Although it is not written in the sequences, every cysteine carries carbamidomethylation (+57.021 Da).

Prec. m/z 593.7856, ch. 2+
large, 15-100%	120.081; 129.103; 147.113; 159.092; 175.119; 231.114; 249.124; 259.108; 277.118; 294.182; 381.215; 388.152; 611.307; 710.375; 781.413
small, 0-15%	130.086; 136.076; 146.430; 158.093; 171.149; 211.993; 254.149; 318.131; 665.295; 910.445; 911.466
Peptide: EFEAVTESFK
Conf.: 99%
Elemental formula: C54H79N11O19; Monoisotopic mass: 1185.5554 Da; Explained intensity: 66%; Bond coverage: 7 of 9; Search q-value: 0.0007; Precursor neutral mass: 1185.557 Da; Order taken from the database: E1-F2, T6-E7
Marked peaks:
| m/z | ion |
|---|---|
| 120.08 | F immonium |
| 249.12 | a2 |
| 611.31 | y5 |
| 129.10 | y1-H2O |
| 259.11 | b2-H2O |
| 710.38 | y6 |
| 781.41 | y7 |
| 388.15 | b3-H2O |
| 381.22 | y3 |
| 147.11 | y1 |
| 294.18 | y2 |
| 277.12 | b2 |
| 910.45 | y8 |
| 130.09 | y1-NH3 |
| 318.13 | int. TES |

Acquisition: The specimen is from Arabidopsis thaliana. Sample details: material: seedlings; genotype: expressing LTi6b-GFP; treatment: control bait LTi6b-GFP; time: 10 days old; extract: GFP-Trap immunoprecipitation, on-bead trypsin digest. Protease used: trypsin. Data were collected with HCD fragmentation on Q Exactive.